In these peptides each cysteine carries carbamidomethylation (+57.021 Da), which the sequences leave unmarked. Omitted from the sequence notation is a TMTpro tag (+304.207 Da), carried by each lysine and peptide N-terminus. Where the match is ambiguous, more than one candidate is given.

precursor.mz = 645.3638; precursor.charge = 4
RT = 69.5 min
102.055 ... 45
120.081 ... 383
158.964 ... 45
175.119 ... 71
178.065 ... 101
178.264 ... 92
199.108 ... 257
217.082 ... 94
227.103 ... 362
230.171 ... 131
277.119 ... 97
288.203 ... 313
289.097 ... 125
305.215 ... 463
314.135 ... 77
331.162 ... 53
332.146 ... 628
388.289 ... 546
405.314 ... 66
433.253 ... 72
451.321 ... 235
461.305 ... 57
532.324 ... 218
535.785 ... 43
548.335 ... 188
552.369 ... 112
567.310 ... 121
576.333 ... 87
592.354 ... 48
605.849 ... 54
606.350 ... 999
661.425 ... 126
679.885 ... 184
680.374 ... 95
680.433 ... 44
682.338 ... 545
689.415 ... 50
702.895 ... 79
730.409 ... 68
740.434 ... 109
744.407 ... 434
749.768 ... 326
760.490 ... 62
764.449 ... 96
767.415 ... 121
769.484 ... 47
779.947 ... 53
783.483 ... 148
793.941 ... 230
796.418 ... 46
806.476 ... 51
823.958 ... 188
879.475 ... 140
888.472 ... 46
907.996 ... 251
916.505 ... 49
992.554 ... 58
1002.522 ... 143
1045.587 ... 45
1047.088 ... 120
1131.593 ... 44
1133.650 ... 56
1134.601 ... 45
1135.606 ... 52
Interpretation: FDDPKFEVIDKPQ(deam)S
Assignment confidence: high
Alternative assignments: none in contention
Modifications: deamidation on Q13
Calculated mass: 2577.4148 Da
Explained intensity: 60%
Bond coverage: 9 of 13
Source protein: ATP synthase peripheral stalk subunit F6, mitochondrial (Atp5pf, P97450)
Residues whose order the peaks leave open: F1-D2, P4-K5, P12-S14
Ions assigned: y3 +PQ(deam)S 332.15 | y4 +K 764.45 | y5 +D 879.48 | y6 +I 992.55 | b2 +FD 567.31 | b3 +D 682.34 | b5^2 +PK 606.35 | b6^2 +F 679.89 | b7^2 +E 744.41 | b8^2 +V 793.94 | b10^2 +ID 908.00 | b11^3 +K 749.77 | y2-H2O 217.08 | y3-H2O 314.14 | PQ(deam)-CO internal 199.11 | PQ(deam) internal 227.10 | FE internal 277.12 | DK internal 548.34 | IDK internal 661.43 | VIDK internal 760.49 | PKFE internal 806.48 | imm E 102.06 | imm F 120.08 | tag ion 305.22

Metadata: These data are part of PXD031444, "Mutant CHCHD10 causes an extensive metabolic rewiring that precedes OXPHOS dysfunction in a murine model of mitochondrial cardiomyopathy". The sample was sourced from Mus musculus. The sample: material: heart. Digest: trypsin. Fragment spectra were generated by HCD and measured on Orbitrap Fusion Lumos.